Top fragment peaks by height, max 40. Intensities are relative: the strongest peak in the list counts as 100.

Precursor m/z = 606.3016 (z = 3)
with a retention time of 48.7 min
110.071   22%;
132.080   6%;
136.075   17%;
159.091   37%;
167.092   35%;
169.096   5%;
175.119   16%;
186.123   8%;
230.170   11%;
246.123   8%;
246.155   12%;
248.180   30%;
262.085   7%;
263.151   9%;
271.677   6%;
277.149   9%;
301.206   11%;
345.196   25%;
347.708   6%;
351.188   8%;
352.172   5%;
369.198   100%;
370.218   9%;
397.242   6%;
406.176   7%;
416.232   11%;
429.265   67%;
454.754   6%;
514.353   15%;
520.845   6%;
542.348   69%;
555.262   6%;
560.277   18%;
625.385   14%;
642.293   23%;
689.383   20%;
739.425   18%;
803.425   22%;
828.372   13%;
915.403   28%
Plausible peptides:
  (+229.16)-AQIM(+15.99)NVSWSADH(+57.02)R (prob. 90%)
Elemental formula: C74[13C]4H122N23[15N]O24S
Monoisotopic mass: 1815.8889 Da
Error: -3.3 ppm
Share of listed intensity explained: 69%
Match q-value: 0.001
Protein's organism: Mus musculus
Observed mass: 1815.883 Da
Peak annotations:
110.071   22% [Imm-H];
132.080   6% [?];
136.075   17% [?];
159.091   37% [Imm-W];
167.092   35% [?];
169.096   5% [?];
175.119   16% [y1];
186.123   8% [?];
230.170   11% [whole tag];
246.123   8% [?];
246.155   12% [?];
248.180   30% [?];
262.085   7% [int. M(+15.99)N];
263.151   9% [?];
271.677   6% [?];
277.149   9% [?];
301.206   11% [b1];
345.196   25% [?];
347.708   6% [?];
351.188   8% [y2-H2O];
352.172   5% [y2-NH3];
369.198   100% [y2];
370.218   9% [?];
397.242   6% [?];
406.176   7% [y6-NH3++];
416.232   11% [?];
429.265   67% [b2];
454.754   6% [?];
514.353   15% [a3];
520.845   6% [?];
542.348   69% [b3];
555.262   6% [y4];
560.277   18% [?];
625.385   14% [b4-CH4SO];
642.293   23% [y5];
689.383   20% [b4];
739.425   18% [b5-CH4SO];
803.425   22% [b5];
828.372   13% [y6];
915.403   28% [y7]

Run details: The sample comes from Mus musculus. Digestion of the proteins employed trypsin. Instrument and fragmentation method: Q Exactive Plus, HCD.